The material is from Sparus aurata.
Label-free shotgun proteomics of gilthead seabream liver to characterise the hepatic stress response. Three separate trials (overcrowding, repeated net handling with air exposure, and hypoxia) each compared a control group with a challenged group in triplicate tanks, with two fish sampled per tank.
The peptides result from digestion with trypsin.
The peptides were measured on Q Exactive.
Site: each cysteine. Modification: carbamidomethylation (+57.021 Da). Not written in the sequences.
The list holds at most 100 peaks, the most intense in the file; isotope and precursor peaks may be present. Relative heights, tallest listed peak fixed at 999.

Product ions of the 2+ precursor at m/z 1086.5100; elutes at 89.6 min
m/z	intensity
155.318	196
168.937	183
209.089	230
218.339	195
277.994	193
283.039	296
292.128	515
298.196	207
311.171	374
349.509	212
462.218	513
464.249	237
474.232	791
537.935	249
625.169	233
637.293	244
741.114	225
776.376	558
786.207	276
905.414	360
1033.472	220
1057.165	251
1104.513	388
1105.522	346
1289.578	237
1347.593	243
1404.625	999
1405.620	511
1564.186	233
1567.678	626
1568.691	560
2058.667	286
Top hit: AGYLSLYGNEAQESNLGEEK, probability 90%
Theoretical neutral mass: 2171.0019 Da
Bond coverage: 9 of 19
Measured neutral mass: 2171.005 Da
Peaks accounted for:
  1404.625 y13
  474.232 b5-H2O
  1567.678 y14
  1568.691 y14 iso1
  776.376 y7
  292.128 b3
  462.218 y4
  1405.620 y13 iso1
  1104.513 y10
  905.414 y8
  1105.522 y10 iso1
  1347.593 y12
  1033.472 y9